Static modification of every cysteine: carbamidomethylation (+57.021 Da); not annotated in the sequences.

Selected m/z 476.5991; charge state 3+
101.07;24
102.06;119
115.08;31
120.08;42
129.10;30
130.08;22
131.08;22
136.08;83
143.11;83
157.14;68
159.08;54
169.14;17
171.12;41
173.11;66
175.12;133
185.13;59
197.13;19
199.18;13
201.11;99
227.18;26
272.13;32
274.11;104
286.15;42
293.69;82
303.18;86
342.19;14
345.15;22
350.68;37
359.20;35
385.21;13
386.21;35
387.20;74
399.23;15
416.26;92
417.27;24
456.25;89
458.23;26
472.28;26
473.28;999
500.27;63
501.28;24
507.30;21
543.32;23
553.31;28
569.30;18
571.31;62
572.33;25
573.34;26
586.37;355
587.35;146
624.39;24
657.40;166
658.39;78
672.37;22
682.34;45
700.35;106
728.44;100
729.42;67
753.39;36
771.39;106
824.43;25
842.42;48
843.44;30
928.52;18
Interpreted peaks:
- y1 +R, 175.12
- y3 +LQ, 416.26
- y4 +G, 473.28
- y5 +L, 586.37
- y5^2, 293.69
- y6 +A, 657.40
- y7 +A, 728.44
- y9 +AE, 928.52
- b3 +TGD, 274.11
- b5 +IL, 500.27
- b6 +A, 571.31
- b7 +E, 700.35
- b8 +A, 771.39
- b9 +A, 842.42
- y2-NH3, 286.15
- b7-H2O, 682.34
- a2, 131.08
- internal GDIL, 399.23
Call: TGDILAEAALGLQR [99%]
Chemical formula: C61H106N18O21
Theoretical neutral mass: 1426.7780 Da
Share of listed intensity explained: 56%
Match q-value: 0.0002
From protein: L-aspartate/glutamate-specific racemase (ygeA, A0A0H3JGH6)
Order not shown by the fragments: T1-D3, L12-Q13

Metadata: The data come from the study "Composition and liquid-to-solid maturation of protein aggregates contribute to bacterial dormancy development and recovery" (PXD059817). The analysed material came from Escherichia coli. Sample conditions: material: cells; extract: insoluble protein aggregates (detergent-washed pellet). For digestion, trypsin was used. Data acquired on Q Exactive HF.